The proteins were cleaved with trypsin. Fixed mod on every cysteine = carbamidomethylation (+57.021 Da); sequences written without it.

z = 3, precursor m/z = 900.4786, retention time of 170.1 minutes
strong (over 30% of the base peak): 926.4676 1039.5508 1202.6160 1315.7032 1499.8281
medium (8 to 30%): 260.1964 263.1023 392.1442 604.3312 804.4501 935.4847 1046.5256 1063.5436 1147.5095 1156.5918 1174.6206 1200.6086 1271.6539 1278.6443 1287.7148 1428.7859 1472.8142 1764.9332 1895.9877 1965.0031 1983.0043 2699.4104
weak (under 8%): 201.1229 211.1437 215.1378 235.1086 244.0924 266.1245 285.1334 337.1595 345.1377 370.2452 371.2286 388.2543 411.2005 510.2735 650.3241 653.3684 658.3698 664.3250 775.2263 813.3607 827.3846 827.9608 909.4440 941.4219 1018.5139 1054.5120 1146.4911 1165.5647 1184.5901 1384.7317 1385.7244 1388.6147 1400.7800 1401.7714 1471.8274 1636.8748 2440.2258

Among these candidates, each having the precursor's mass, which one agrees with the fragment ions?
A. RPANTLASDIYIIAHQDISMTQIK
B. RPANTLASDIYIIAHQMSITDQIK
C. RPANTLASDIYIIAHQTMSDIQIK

RPANTLASDIYIIAHQMSITDQIK, candidate B.

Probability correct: 99%
Peaks accounted for:
201.1229  internal SI
215.1378  internal TL
244.0924  internal DQ
260.1964  y2
266.1245  internal HQ
337.1595  internal AHQ
345.1377  internal TDQ
370.2452  y3-H2O
371.2286  y3-NH3
388.2543  y3
604.3312  y5
653.3684  b6
804.4501  y7
909.4440  b9-NH3
926.4676  b9
935.4847  y8
1039.5508  b10
1046.5256  y9-NH3
1063.5436  y9
1156.5918  b21^2
1174.6206  a11
1184.5901  b11-H2O
1200.6086  y10
1202.6160  b11
1271.6539  y11
1315.7032  b12
1384.7317  y12
1385.7244  y12 isotope
1400.7800  a13
1401.7714  a13 isotope
1428.7859  b13
1471.8274  a14
1499.8281  b14
1636.8748  b15
1764.9332  b16
1895.9877  b17
1965.0031  b18-H2O
1983.0043  b18
2440.2258  b22
2699.4104  p